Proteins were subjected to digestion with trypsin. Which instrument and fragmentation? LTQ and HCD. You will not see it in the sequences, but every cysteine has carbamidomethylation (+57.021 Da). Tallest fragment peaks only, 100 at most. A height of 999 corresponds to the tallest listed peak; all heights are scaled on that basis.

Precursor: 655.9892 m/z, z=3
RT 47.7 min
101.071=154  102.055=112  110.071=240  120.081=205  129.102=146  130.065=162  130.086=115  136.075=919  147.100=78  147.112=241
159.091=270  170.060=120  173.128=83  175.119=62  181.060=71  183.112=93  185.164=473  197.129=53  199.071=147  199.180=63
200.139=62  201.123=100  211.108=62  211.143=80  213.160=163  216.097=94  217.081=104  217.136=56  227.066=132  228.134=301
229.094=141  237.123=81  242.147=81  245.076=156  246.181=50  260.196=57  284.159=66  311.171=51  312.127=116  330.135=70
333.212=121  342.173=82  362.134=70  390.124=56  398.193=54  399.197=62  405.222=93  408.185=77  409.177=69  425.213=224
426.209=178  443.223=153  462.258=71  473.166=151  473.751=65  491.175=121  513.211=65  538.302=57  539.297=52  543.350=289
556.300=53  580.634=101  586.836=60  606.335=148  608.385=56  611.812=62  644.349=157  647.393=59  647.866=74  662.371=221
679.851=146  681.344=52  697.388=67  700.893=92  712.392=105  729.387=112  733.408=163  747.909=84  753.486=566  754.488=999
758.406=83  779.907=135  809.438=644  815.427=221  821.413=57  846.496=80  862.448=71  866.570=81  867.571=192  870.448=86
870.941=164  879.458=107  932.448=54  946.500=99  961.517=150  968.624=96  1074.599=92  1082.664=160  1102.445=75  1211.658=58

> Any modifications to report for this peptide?
Yes, the following: oxidation on M6.

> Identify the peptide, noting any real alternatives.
{"EDYTVM(ox)HLDLASLESVK": 0.99}

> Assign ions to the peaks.
m/z 102.055: a1
m/z 110.071: Imm-H
m/z 129.102: y1-H2O
m/z 130.086: y1-NH3
m/z 136.075: Imm-Y
m/z 147.112: y1
m/z 217.081: a2
m/z 227.066: b2-H2O
m/z 245.076: b2
m/z 246.181: y2
m/z 333.212: y3
m/z 390.124: b3-H2O
m/z 462.258: y4
m/z 491.175: b4-H2O
m/z 513.211: internal M(ox)HLD
m/z 606.335: y11++
m/z 662.371: y6
m/z 679.851: y12++
m/z 697.388: y13-CH4SO++
m/z 729.387: y13++
m/z 733.408: y7
m/z 747.909: y14-CH4SO++
m/z 779.907: y14++
m/z 846.496: y8
m/z 961.517: y9
m/z 1074.599: y10
m/z 1102.445: b9-H2O
m/z 1211.658: y11
Likely co-fragmented peptide: INNTLPLPSVLK (2+), giving b2 228.134, y2 260.196, b4 443.223, y5 543.350, y7 753.486, y8 866.570